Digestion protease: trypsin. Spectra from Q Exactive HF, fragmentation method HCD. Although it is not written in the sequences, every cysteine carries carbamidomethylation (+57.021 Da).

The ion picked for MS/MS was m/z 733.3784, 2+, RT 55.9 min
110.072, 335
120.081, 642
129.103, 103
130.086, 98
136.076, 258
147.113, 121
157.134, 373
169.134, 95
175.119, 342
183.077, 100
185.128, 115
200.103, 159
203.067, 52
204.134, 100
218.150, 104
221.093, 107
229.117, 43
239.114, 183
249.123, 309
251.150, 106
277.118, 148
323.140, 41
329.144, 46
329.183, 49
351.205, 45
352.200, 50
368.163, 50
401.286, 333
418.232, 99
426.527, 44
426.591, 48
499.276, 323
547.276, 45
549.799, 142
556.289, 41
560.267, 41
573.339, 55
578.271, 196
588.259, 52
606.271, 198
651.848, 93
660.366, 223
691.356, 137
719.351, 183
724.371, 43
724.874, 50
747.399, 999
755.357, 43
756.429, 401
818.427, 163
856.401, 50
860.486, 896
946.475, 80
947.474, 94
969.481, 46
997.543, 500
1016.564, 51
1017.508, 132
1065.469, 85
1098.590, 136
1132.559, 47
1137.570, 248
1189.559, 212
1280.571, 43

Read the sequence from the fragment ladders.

Since the precursor at m/z 733.3784 has charge 2+, its neutral mass is 1464.742 Da.

y ions, from the C-terminus, starting at water plus a proton (19.018):
y1 175.119: +156.101 = R
y3 401.286: +226.167 = maybe L/I + L/I
y5 573.339: +172.053 = maybe D + G; order not shown
y6 660.366: +87.027 = S
y7 747.399: +87.033 = S
y8 860.486: +113.087 = L/I
y9 997.543: +137.057 = H
y10 1098.590: +101.047 = T
End of the y ladder to MH+: 367.16 = an unassigned stretch

b ions read from the N-terminal end; the starting point is a proton (1.007):
b2 221.093: +220.086 = maybe G + Y; order not shown
b3 368.163: +147.070 = F
b5 606.271: +238.108 = maybe H + T; order not shown
b6 719.351: +113.080 = L/I
b(n) 1065.469: +346.118 = maybe C(+57.02) + W; order not shown
(MH+ - H2O) less the final b ion: 382.27 = an unassigned stretch

Putting the steps together: <220.086>FTHLSS<172.053><226.167>R. This is not a full sequence. Mass does not tell L from I, so L stands for either.

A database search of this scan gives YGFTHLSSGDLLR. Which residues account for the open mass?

220.086 = YG (calculated 220.085)
172.053 = GD (calculated 172.048)
226.167 = LL (calculated 226.168)
The peptide's calculated mass is 1464.736 Da.

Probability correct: 99%
Peaks accounted for: 175.119 = y1 +R | 401.286 = y3 +LL | 573.339 = y5 +GD | 660.366 = y6 +S | 747.399 = y7 +S | 860.486 = y8 +L | 997.543 = y9 +H | 499.276 = y9++ | 1098.590 = y10 +T | 549.799 = y10++ | 651.848 = y12++ +GF | 221.093 = b2 +YG | 368.163 = b3 +F | 606.271 = b5 +TH | 719.351 = b6 +L | 1065.469 = b10 | 588.259 = b5-H2O | 578.271 = a5 | 691.356 = a6 | 724.371 = prec-H2O++ | 229.117 = DL internal | 239.114 = TH internal | 249.123 = FT internal | 251.150 = HL internal | 352.200 = THL internal | 110.072 = immonium H | 120.081 = immonium F | 136.076 = immonium Y | 724.874 = prec-H2O++ M+1